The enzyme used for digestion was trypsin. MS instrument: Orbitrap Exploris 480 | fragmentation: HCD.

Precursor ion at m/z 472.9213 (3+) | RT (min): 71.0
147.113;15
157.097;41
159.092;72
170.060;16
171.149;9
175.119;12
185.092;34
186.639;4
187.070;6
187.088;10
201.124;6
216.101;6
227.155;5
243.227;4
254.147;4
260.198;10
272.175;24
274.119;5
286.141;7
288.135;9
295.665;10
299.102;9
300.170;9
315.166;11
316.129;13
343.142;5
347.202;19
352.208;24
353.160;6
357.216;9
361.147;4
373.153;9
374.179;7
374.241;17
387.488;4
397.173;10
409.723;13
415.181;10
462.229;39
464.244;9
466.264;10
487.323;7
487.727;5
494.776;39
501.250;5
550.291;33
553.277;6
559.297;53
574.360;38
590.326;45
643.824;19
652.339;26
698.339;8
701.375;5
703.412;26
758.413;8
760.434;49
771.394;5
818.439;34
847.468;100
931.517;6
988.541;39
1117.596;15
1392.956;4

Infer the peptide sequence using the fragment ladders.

Precursor (3+) at m/z 472.9213: neutral mass 1415.742 Da.

y fragments, read from the C-terminus, starting with one water and one proton (19.018):
y1 175.119: +156.101 = R
y3 347.202: +172.083 = a gap that could be A + T
y4 462.229: +115.027 = D
y5 590.326: +128.097 = K
y6 703.412: +113.086 = L/I
y7 818.439: +115.027 = D
y8 931.517: +113.078 = L/I
y9 988.541: +57.024 = G
y10 1117.596: +129.055 = E
Mass difference, last y ion to MH+: 299.15 = a gap that could be L/I + W

Together the steps give {299.15}EGLDLKD{172.083}R, with each open stretch written as its mass. L = Leu or Ile.

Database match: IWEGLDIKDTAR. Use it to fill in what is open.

Gap 299.15 -> IW (299.163)
Gap 172.083 -> TA (172.085)
Peptide mass: 1415.741 Da (calculated).

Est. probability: 0.99
Annotated peaks:
159.092 immonium W
175.119 y1
187.070 internal-EG
272.175 a2
286.141 internal-GLD
288.135 internal-WE-28
295.665 y5(2+)
300.170 b2
316.129 internal-WE
347.202 y3
352.208 y6(2+)
357.216 internal-DIK
373.153 internal-WEG
409.723 y7(2+)
415.181 internal-EGLD
462.229 y4
466.264 y8(2+)
494.776 y9(2+)
550.291 y10-18(2+)
559.297 y10(2+)
590.326 y5
643.824 y11-17(2+)
652.339 y11(2+)
703.412 y6
818.439 y7
931.517 y8
988.541 y9
1117.596 y10